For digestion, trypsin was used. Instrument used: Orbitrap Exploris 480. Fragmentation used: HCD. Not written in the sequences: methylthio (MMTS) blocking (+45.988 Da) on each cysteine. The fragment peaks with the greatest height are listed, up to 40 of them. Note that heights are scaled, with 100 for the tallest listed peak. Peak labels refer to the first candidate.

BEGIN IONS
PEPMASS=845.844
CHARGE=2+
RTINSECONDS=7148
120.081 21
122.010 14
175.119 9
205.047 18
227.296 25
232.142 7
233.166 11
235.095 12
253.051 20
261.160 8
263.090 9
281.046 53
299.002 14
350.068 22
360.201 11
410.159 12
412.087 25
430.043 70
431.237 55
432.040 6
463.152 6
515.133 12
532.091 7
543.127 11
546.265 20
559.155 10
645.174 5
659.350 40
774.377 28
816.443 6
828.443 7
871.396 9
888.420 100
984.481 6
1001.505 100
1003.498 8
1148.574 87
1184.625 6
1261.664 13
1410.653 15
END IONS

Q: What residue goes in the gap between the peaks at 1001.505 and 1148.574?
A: It works out to 147.069, which fits phenylalanine (F) (residue mass 147.068).

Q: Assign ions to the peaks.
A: y1 +R (175.119); y2 +G (232.142); y4 +GA (360.201); y5 +A (431.237); y6 +D (546.265); y7 +L (659.350); y8 +D (774.377); y9 +N (888.420); y10 +I (1001.505); y11 +F (1148.574); y12 +L (1261.664); y13 +C (1410.653); b2 +MC (281.046); b3 +C (430.043); b4 +L (543.127); y9-NH3 (871.396); y10-NH3 (984.481); a2 (253.051); a4 (515.133); LF-CO internal (233.166); CL-CO internal (235.095); LF internal (261.160); CL internal (263.090); CC internal (299.002); CLF internal (410.159); CCL internal (412.087); CCLF internal (559.155); imm. F (120.081)

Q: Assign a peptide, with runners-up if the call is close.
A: MCCLFINDLDAGAGR - 0.99

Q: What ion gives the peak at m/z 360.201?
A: Identity of m/z 360.201: y4 - the last 4 residues (GAGR), charge 1+.